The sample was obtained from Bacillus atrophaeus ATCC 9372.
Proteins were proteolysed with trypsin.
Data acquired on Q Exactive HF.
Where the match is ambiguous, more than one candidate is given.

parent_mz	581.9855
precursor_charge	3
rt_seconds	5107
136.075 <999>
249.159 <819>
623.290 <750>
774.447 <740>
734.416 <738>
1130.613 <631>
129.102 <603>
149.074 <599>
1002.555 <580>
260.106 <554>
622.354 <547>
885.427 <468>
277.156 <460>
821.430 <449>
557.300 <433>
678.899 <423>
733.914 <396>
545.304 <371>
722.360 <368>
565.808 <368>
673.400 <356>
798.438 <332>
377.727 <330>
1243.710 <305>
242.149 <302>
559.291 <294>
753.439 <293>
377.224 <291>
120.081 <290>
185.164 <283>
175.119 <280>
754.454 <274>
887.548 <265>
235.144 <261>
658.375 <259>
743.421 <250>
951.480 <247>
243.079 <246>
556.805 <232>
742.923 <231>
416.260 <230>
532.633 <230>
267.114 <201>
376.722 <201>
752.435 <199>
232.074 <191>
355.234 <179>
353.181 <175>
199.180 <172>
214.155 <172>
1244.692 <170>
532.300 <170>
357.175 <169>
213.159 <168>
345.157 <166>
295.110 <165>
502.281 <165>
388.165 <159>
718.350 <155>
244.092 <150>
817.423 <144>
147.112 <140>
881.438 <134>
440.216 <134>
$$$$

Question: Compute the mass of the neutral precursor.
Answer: 1742.935 Da, obtained as 3 × (m/z − 1.00728).

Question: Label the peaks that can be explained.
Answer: 175.12 y1; 243.08 b2-NH3; 260.11 b2; 355.23 int QLI; 357.18 int IQD; 388.17 b3; 416.26 y3; 545.30 y4; 556.81 y9-H2O(2+); 557.30 y9-NH3(2+); 565.81 y9(2+); 622.35 y10(2+); 673.40 y5; 678.90 y11(2+); 733.91 y12-H2O(2+); 734.42 y12-NH3(2+); 742.92 y12(2+); 743.42 y12(2+) isotope; 774.45 y6; 798.44 y13-NH3(2+); 1002.56 y8; 1130.61 y9; 1243.71 y10

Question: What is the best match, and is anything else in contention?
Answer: MQQLIQDITKEQLR, near certain

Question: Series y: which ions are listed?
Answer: y1, y3, y4, y5, y6, y8, y9, y10, y11 and y12.